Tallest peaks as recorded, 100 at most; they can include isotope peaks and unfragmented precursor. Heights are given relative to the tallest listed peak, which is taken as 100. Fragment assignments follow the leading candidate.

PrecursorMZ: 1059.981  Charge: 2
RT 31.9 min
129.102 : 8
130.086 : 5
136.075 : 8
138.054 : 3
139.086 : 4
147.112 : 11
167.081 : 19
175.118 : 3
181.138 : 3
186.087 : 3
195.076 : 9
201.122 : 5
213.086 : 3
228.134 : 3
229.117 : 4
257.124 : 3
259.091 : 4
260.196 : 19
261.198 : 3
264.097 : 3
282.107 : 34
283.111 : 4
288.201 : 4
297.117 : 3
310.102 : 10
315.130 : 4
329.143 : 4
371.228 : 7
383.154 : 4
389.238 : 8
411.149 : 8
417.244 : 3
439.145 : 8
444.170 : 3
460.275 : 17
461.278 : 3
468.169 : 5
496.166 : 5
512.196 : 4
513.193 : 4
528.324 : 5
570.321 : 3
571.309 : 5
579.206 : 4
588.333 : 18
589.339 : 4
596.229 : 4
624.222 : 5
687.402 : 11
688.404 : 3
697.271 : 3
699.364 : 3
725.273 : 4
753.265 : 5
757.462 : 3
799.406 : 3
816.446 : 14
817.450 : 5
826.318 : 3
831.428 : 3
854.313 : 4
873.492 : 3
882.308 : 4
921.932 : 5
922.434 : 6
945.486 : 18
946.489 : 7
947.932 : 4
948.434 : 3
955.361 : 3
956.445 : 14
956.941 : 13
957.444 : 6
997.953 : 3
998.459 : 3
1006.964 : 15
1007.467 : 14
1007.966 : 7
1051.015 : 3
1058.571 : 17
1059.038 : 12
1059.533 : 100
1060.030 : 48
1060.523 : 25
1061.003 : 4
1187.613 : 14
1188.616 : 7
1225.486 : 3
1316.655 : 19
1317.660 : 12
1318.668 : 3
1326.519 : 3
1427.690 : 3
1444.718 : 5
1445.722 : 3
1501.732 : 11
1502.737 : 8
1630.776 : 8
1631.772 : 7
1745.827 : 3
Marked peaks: 147.112 (y1), 260.196 (y2), 389.238 (y3), 460.275 (y4), 588.333 (y5), 687.402 (y6), 816.446 (y7), 945.486 (y8), 1187.613 (y10), 1316.655 (y11), 1444.718 (y12), 1501.732 (y13), 1630.776 (y14), 921.932 (y16(2+)), 129.102 (y1-H2O), 130.086 (y1-NH3), 371.228 (y3-H2O), 570.321 (y5-H2O), 571.309 (y5-NH3), 1427.690 (y12-NH3), 956.445 (y17-H2O(2+)), 213.086 (b2-CH4SO), 186.087 (internal GQ), 201.122 (internal EV-CO), 228.134 (internal VQ), 229.117 (internal EV), 259.091 (internal EE), 297.117 (internal EGQ-H2O), 315.130 (internal EGQ), 329.143 (internal QAE), 444.170 (internal EGQE), 261.198 (y2+i), 461.278 (y4+i), 589.339 (y5+i), 688.404 (y6+i), 817.450 (y7+i), 922.434 (y16(2+)+i), 946.489 (y8+i), 956.941 (y17-H2O(2+)+i), 957.444 (y17-H2O(2+)+2i), 1188.616 (y10+i), 1317.660 (y11+i), 1318.668 (y11+2i), 1445.722 (y12+i), 1502.737 (y13+i), 1631.772 (y14+i)
Possible peptides:
1. [+42.0106]-M[+15.9949]SPDEGQEELEEVQAELK [0.90]
Modified residues: acetylation on the N-terminus and oxidation on M1
Bonds covered: 14 of 17
From protein: Putative divalent cation/proton antiporter TMEM165 (TMEM165, Q9HC07)
Protein positions: 181-198
Order taken from the database: M1-S2, P3-D4, E9-L10

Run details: Sample from Homo sapiens. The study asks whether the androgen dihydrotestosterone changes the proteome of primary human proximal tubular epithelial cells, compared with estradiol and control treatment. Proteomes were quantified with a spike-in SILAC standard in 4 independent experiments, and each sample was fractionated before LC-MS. The sample: material: primary proximal tubular epithelial cells; method: SILAC spike-in (heavy reference), Q Exactive. Fragment ions were generated by HCD.